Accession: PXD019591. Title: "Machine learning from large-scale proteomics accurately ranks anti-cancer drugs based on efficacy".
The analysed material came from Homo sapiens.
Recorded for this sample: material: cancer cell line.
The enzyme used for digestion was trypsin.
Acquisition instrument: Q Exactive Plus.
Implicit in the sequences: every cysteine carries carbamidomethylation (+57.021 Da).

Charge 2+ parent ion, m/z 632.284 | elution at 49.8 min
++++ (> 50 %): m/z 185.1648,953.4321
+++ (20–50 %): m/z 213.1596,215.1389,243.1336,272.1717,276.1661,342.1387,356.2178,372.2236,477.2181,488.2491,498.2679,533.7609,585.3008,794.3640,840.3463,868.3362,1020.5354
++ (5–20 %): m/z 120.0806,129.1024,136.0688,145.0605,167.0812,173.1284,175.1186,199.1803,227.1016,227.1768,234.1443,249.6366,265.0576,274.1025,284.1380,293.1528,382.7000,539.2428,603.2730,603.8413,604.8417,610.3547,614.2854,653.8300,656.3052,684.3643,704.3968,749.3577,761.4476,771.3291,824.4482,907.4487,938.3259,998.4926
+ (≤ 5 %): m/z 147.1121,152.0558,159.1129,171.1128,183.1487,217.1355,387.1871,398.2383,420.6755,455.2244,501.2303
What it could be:
- VLLS(+79.97)DSNLHDA: secure
Formula: C50H83N14O22P | Monoisotopic mass: 1262.5544 Da | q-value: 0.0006 | Protein match: Anamorsin (CIAPIN1, Q6FI81) | Taxon: Homo sapiens
Fragment matches: a2 = 185.1648 | b2 = 213.1596 | y3 = 342.1387 | y8-H3PO4++ = 420.6755 | y4 = 455.2244 | y9-H3PO4++ = 477.2181 | y10-H3PO4++ = 533.7609 | y6 = 656.3052 | y7 = 771.3291 | b8-H3PO4 = 824.4482 | y8-H3PO4 = 840.3463 | y8 = 938.3259 | y9-H3PO4 = 953.4321